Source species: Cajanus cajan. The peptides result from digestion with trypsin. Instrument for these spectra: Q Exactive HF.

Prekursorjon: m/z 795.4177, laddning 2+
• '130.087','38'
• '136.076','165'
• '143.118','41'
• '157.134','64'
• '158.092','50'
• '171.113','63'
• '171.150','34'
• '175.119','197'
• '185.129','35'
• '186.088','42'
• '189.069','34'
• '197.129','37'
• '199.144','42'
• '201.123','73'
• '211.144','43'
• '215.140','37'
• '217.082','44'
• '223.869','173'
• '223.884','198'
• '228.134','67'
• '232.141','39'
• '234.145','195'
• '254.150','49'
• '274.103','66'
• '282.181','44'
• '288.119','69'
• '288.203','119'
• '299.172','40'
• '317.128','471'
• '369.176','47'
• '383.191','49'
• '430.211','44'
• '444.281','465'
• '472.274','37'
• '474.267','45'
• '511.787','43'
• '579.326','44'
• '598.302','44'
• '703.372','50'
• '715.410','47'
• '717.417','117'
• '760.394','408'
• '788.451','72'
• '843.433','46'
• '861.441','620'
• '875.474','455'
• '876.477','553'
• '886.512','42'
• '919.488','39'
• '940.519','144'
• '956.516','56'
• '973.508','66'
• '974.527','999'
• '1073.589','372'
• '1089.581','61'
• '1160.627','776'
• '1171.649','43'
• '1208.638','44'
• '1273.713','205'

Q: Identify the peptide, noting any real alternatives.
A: {"MGQLSVLTGTQGEIR": "99%"}

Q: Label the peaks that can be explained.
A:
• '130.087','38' [?]
• '136.076','165' [?]
• '143.118','41' [?]
• '157.134','64' [?]
• '158.092','50' [y1-NH3]
• '171.113','63' [?]
• '171.150','34' [?]
• '175.119','197' [y1]
• '185.129','35' [?]
• '186.088','42' [internal GQ]
• '189.069','34' [b2]
• '197.129','37' [internal LT-H2O]
• '199.144','42' [?]
• '201.123','73' [internal LS]
• '211.144','43' [?]
• '215.140','37' [internal LT]
• '217.082','44' [?]
• '223.869','173' [?]
• '223.884','198' [?]
• '228.134','67' [?]
• '232.141','39' [?]
• '234.145','195' [?]
• '254.150','49' [?]
• '274.103','66' [?]
• '282.181','44' [?]
• '288.119','69' [?]
• '288.203','119' [y2]
• '299.172','40' [internal GQL]
• '317.128','471' [b3]
• '369.176','47' [?]
• '383.191','49' [?]
• '430.211','44' [b4]
• '444.281','465' [?]
• '472.274','37' [?]
• '474.267','45' [y4]
• '511.787','43' [?]
• '579.326','44' [?]
• '598.302','44' [b6-H2O]
• '703.372','50' [y6]
• '715.410','47' [?]
• '717.417','117' [?]
• '760.394','408' [y7]
• '788.451','72' [?]
• '843.433','46' [y8-H2O]
• '861.441','620' [y8]
• '875.474','455' [?]
• '876.477','553' [?]
• '886.512','42' [?]
• '919.488','39' [?]
• '940.519','144' [?]
• '956.516','56' [y9-H2O]
• '973.508','66' [?]
• '974.527','999' [y9]
• '1073.589','372' [y10]
• '1089.581','61' [?]
• '1160.627','776' [y11]
• '1171.649','43' [?]
• '1208.638','44' [?]
• '1273.713','205' [y12]

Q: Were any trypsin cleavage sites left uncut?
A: None were missed.